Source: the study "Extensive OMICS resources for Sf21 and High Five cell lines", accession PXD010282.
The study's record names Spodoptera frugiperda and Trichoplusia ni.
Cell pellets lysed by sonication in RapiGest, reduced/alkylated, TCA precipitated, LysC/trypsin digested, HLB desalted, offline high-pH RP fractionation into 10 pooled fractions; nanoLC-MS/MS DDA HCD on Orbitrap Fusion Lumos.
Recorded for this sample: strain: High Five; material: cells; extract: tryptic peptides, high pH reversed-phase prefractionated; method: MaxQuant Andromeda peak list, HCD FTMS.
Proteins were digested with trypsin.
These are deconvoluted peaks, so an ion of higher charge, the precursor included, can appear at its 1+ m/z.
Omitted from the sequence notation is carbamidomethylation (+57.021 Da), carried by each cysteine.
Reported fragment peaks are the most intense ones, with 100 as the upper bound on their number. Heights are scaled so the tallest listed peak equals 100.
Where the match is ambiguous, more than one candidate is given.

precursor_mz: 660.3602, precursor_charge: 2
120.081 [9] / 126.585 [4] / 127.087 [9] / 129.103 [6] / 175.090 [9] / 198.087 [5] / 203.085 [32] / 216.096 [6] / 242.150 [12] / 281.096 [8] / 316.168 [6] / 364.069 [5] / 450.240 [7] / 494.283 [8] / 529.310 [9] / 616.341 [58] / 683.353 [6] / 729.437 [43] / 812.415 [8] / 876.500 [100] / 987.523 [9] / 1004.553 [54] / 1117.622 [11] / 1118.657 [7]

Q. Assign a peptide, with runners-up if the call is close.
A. AMLQFISSGLPR
Certainty: 99%

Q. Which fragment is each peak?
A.
m/z 120.081: Imm-F
m/z 175.090: a2
m/z 203.085: b2
m/z 242.150: internal LQ
m/z 316.168: b3
m/z 529.310: y5
m/z 616.341: y6
m/z 876.500: y8
m/z 987.523: y9-17
m/z 1004.553: y9

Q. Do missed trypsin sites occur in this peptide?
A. The peptide contains none.

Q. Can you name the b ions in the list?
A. b2 and b3.

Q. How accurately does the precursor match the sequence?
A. The theoretical value, m/z 660.3606, yields a relative error of -0.7 ppm.